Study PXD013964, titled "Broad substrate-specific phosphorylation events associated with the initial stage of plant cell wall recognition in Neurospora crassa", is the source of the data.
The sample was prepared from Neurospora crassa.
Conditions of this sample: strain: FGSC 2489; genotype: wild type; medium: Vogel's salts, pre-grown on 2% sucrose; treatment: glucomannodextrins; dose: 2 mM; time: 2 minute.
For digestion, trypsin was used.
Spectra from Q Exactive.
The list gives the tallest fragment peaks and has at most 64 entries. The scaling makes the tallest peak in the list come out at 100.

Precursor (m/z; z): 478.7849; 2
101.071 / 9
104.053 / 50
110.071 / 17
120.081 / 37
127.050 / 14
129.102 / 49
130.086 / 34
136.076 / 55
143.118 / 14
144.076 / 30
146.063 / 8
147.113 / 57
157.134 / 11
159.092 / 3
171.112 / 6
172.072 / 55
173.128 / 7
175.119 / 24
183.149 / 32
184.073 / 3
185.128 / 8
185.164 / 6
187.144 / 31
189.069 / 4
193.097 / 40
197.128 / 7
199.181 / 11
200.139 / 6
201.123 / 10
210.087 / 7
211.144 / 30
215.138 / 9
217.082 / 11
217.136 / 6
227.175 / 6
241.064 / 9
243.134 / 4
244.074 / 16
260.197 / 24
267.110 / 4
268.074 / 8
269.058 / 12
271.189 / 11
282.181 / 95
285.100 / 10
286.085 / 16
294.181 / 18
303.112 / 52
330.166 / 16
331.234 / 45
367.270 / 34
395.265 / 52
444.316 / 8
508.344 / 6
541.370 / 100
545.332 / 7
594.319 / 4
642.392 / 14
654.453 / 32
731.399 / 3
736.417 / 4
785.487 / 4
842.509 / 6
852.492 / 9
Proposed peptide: NGMLPIAIK 0.99
PTMs: none
Mass error: +2.9 ppm
Intensity explained: 61%
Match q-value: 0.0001
Measured neutral mass: 955.555 Da
Residues the ladder does not order: none
Peaks accounted for: {"104.053": "immonium M", "129.102": "y1-H2O", "130.086": "y1-NH3", "144.076": "a2", "147.113": "y1", "157.134": "int(IA-CO)", "172.072": "b2", "183.149": "int(LP-CO)", "185.128": "int(IA)", "189.069": "int(GM)", "211.144": "int(LP)", "260.197": "y2", "271.189": "y5++", "282.181": "int(PIA)", "285.100": "b3-H2O", "286.085": "b3-NH3", "303.112": "b3", "331.234": "y3", "395.265": "int(LPIA)", "444.316": "y4", "541.370": "y5", "654.453": "y6", "785.487": "y7", "842.509": "y8"}